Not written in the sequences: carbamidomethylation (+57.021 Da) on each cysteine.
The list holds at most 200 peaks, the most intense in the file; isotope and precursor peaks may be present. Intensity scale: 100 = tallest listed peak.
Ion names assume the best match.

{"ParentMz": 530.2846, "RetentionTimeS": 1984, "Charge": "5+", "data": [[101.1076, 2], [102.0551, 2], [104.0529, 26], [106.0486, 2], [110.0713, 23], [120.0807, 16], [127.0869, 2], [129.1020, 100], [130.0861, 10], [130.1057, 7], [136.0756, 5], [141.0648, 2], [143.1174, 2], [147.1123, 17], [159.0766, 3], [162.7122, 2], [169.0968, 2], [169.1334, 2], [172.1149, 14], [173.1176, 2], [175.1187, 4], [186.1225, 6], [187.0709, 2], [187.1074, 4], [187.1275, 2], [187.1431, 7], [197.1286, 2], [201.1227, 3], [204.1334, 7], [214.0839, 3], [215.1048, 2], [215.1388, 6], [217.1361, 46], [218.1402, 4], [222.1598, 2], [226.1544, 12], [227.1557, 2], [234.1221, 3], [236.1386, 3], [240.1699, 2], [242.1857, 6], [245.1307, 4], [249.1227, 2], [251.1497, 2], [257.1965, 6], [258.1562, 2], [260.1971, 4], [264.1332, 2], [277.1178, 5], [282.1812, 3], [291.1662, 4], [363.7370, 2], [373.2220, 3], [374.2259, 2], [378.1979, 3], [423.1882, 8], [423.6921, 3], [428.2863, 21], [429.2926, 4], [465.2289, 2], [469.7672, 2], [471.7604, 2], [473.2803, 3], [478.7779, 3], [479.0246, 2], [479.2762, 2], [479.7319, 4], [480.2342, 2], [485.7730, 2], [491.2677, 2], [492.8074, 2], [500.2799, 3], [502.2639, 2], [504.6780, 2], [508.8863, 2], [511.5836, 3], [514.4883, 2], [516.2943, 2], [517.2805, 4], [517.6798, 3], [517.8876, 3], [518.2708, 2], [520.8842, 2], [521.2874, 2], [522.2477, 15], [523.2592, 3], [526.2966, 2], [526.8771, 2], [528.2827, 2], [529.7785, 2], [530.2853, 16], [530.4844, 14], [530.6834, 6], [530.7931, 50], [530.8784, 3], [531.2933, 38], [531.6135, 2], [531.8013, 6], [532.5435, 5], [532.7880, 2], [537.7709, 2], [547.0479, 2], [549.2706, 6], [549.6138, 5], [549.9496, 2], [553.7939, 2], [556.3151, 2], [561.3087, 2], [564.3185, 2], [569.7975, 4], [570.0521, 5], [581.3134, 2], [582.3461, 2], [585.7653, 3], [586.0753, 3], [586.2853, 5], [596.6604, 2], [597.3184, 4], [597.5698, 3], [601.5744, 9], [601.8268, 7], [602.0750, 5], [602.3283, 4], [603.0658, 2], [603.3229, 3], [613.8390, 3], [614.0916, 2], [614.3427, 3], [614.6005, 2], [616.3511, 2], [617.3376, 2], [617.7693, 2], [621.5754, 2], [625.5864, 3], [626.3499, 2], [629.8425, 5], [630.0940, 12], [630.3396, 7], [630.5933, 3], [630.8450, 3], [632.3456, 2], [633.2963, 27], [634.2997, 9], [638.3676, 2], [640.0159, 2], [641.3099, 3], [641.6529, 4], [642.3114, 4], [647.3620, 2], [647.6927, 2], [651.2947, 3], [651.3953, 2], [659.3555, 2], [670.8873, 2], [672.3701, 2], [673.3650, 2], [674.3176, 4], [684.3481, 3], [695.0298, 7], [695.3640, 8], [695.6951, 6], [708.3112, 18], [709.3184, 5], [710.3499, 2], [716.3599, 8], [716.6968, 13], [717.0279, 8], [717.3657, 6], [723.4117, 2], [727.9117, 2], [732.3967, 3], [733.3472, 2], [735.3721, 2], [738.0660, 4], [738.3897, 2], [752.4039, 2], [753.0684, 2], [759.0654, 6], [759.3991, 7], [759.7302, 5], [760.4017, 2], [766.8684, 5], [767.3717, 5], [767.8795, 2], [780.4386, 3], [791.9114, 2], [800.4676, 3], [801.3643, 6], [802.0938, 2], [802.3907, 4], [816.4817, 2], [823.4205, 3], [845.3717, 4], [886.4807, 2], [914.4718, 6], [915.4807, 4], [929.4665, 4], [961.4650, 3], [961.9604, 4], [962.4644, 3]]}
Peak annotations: 147.1123 (y1 +K); 204.1334 (y2 +G); 291.1662 (y3 +S); 378.1979 (y4 +S); 465.2289 (y5 +S); 522.2477 (y6 +G); 651.2947 (y7 +E); 708.3112 (y8 +G); 845.3717 (y9 +H); 423.1882 (y9++); 479.7319 (y10++ +L); 617.7693 (y12++ +M[Oxidation]E); 674.3176 (y13++ +L); 766.8684 (y15++ +GK); 511.5836 (y15+++); 823.4205 (y16++ +L); 549.2706 (y16+++); 961.4650 (y18++ +FE); 641.3099 (y18+++); 716.3599 (y20+++ +PK); 759.0654 (y21+++ +K); 245.1307 (b2 +ML); 373.2220 (b3 +K); 363.7370 (b6++ +KPK); 647.3620 (b16+++); 129.1020 (y1-H2O); 130.0861 (y1-NH3); 186.1225 (y2-H2O); 187.1074 (y2-NH3); 642.3114 (y13-CH4SO++); 929.4665 (y18-CH4SO++); 217.1361 (a2); 526.8771 (precursor-NH3^5); 530.2853 (precursor^5); 159.0766 (int GE-CO); 187.0709 (int GE); 226.1544 (int KP); 242.1857 (int LK); 249.1227 (int FE-CO); 251.1497 (int LH); 257.1965 (int KK); 277.1178 (int FE); 502.2639 (int PKFE); 672.3701 (int PKFELG); 101.1076 (imm K); 102.0551 (imm E); 104.0529 (imm M); 110.0713 (imm H); 120.0807 (imm F); 130.1057 (y1-H2O M+1); 187.1275 (y2-H2O M+1); 218.1402 (a2 M+1); 227.1557 (int KP M+1); 423.6921 (y9++ M+1); 480.2342 (y10++ M+1); 530.4844 (precursor^5 M+1); 530.6834 (precursor^5 M+2); 647.6927 (b16+++ M+1); 709.3184 (y8 M+1); 716.6968 (y20+++ M+1); 717.0279 (y20+++ M+2); 717.3657 (y20+++ M+3); 759.3991 (y21+++ M+1); 759.7302 (y21+++ M+2); 767.3717 (y15++ M+1); 767.8795 (y15++ M+2); 961.9604 (y18++ M+1); 962.4644 (y18++ M+2)
Best match: MLKKPKFELGKLM[Oxidation]ELHGEGSSSGK - 99%
Molecular formula: C116H195N31O35S2 | Calculated monoisotopic mass: 2646.3873 Da | Precursor error: -0.3 ppm | Matched intensity: 50% | Bonds covered: 18 of 23 | Protein: Small ribosomal subunit protein eS1 (RPS3A, P61247) | Protein positions: 217-240 | Organism: Homo sapiens | Observed mass: 2646.387 Da | Residues whose order the peaks leave open: M1-L2, P5-K6, F7-E8, G10-K11, M13-E14

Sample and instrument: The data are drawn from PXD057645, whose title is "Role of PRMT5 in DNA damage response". Sampled organism(s): Homo sapiens. Digested with trypsin. Measured on Orbitrap Exploris 240 (HCD).